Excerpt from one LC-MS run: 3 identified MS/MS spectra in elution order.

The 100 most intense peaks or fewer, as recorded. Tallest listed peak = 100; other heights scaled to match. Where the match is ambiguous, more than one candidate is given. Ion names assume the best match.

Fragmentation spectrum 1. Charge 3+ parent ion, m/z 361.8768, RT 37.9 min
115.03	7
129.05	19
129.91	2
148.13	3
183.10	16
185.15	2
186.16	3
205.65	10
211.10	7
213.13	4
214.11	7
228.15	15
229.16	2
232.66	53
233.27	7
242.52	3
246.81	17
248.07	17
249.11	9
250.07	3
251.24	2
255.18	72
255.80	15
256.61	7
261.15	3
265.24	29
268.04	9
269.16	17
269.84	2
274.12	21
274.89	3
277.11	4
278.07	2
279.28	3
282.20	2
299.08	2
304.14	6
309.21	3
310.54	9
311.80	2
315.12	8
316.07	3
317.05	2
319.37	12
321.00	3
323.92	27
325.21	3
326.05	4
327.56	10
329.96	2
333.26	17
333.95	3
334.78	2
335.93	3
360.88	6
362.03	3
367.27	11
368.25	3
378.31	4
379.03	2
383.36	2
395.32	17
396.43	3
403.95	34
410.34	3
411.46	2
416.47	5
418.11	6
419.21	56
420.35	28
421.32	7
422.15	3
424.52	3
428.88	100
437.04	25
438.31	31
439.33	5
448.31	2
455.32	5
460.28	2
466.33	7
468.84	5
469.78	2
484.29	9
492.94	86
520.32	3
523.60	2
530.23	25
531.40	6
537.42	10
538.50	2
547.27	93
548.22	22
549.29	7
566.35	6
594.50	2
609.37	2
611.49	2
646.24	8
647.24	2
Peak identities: y1 (148.13), y2 (304.14), y3 (419.21), y4 (547.27), y4^2+ (274.12), y5 (646.24), y5^2+ (323.92), y7^2+ (428.88), y8^2+ (492.94), b2 (228.15), b3 (325.21), b4 (438.31), b5 (537.42), b5^2+ (269.16), b6^2+ (333.26), b4 13C (439.33), b5 13C (538.50), y4 13C (548.22), y5 13C (647.24)
Candidates, best first:
1. VKPIVQDRE (prob. 0.99)
Modified residues: none
Backbone bonds with an ion: 8 of 8

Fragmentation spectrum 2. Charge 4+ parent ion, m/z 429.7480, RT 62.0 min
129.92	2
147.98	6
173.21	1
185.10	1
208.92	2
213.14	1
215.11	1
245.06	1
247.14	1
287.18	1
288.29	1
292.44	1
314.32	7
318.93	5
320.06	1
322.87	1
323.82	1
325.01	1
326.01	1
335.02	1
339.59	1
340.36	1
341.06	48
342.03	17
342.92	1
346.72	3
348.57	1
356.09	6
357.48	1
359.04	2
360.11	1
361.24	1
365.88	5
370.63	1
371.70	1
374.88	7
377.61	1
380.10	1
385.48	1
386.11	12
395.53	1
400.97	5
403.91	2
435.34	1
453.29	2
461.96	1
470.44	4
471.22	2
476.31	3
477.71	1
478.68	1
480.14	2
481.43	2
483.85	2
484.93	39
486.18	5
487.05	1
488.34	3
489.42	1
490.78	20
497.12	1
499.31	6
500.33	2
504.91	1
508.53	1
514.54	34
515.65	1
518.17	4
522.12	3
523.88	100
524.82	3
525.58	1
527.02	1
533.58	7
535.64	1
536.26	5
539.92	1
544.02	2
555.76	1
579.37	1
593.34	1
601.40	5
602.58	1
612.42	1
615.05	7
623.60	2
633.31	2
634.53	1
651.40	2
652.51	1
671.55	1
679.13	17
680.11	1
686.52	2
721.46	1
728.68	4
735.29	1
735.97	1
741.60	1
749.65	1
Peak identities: y1 (147.98), y4 (488.34), b4 (499.31), b8^2+ (484.93), b10^2+ (615.05), b11^2+ (679.13), b12^3+ (490.78), b13^3+ (523.88), y4 13C (489.42), b4 13C (500.33)
Candidates, best first:
1. VQRDIKEVPYKIVE (prob. 0.99)
Modified residues: none
Backbone bonds with an ion: 6 of 13

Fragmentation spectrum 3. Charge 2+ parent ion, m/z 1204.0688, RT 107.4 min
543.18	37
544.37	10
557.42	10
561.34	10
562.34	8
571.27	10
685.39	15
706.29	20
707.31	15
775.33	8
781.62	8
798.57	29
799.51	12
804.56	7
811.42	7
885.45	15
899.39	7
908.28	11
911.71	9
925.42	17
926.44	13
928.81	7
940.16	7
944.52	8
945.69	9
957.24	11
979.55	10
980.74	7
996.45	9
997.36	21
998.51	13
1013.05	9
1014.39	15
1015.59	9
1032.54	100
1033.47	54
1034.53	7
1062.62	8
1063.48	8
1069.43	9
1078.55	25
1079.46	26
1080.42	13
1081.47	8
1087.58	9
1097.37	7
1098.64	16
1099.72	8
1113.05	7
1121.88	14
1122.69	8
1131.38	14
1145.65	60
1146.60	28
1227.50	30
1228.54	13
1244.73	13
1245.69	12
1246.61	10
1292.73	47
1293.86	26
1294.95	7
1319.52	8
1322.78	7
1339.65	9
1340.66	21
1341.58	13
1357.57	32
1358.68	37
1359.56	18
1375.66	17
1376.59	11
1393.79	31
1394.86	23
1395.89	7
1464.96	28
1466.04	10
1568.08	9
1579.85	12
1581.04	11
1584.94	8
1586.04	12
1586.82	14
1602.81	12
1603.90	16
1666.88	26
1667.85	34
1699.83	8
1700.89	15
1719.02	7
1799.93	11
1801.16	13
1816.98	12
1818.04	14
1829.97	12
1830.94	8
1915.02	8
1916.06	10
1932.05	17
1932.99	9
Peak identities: y9 (1032.54), y10 (1145.65), y11 (1292.73), y12 (1393.79), y14 (1579.85), y15 (1666.88), y16 (1829.97), b9 (1014.39), b12 (1375.66), b14 (1602.81), b16 (1816.98), b17 (1932.05), b5-NH3 (561.34), b7-NH3 (811.42), b8-H2O (925.42), b9-H2O (996.45), b9-NH3 (997.36), b10-H2O (1097.37), b12-H2O (1357.57), b12-NH3 (1358.68), b14-H2O (1584.94), b15-H2O (1699.83), b15-NH3 (1700.89), b16-NH3 (1799.93), b17-NH3 (1915.02), b9-NH3 13C (998.51), y9 13C (1033.47), y10 13C (1146.60), y11 13C (1293.86), b12-NH3 13C (1359.56), b12 13C (1376.59), y12 13C (1394.86), y14 13C (1581.04), b16 13C (1818.04), y16 13C (1830.94), b17-NH3 13C (1916.06), b17 13C (1932.99)
Candidates, best first:
1. QFSNTYSDATFIKVDVDQLSE (prob. 0.99)
Modified residues: none
Backbone bonds with an ion: 10 of 20

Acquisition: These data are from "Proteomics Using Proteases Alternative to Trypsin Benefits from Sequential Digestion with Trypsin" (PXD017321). The sample under study is from Schizosaccharomyces pombe OY26. The sample: strain: oy26; material: whole cell lysate; extract: in-gel digest with GluC. Peptides were produced with Glu-C as the protease. Instrument: LTQ Orbitrap Elite (fragmentation by CID). Expect fragment mass errors of up to 0.5 m/z.